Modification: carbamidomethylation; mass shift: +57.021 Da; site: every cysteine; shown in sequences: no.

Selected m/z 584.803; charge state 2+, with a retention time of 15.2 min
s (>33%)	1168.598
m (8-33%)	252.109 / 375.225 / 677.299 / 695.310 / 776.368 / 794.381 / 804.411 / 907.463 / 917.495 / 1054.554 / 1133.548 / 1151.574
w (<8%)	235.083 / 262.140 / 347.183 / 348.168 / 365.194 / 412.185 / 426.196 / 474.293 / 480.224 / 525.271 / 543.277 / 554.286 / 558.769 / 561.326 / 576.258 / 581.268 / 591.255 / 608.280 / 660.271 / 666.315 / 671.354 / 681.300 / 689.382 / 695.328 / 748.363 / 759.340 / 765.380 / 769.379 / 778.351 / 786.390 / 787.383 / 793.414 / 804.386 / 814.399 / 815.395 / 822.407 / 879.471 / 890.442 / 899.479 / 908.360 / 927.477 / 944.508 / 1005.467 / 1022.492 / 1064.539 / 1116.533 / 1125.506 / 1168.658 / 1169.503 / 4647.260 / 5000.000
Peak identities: 262.140 is y2, 375.225 is y3, 474.293 is y4, 561.326 is y5, 689.382 is y6, 804.411 is y7, 917.495 is y8, 1054.554 is y9, 252.109 is b2, 365.194 is b3, 480.224 is b4, 608.280 is b5, 695.310 is b6, 794.381 is b7, 907.463 is b8, 1022.492 is b9, 787.383 is y7-NH3, 899.479 is y8-H2O, 235.083 is b2-NH3, 347.183 is b3-H2O, 348.168 is b3-NH3, 591.255 is b5-NH3, 677.299 is b6-H2O, 776.368 is b7-H2O, 890.442 is b8-NH3, 1005.467 is b9-NH3, 879.471 is a8, 1168.598 is parent
Best match: NHIDQSVIDK 99%
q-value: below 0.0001 | Observed mass: 1167.591 Da | Order not shown by the fragments: none

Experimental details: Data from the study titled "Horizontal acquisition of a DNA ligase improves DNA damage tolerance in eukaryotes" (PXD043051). Organism of origin: Adineta vaga. Conditions of this sample: material: whole animal soluble protein extract. The digestion used trypsin. What were the spectra measured on? timsTOF Pro.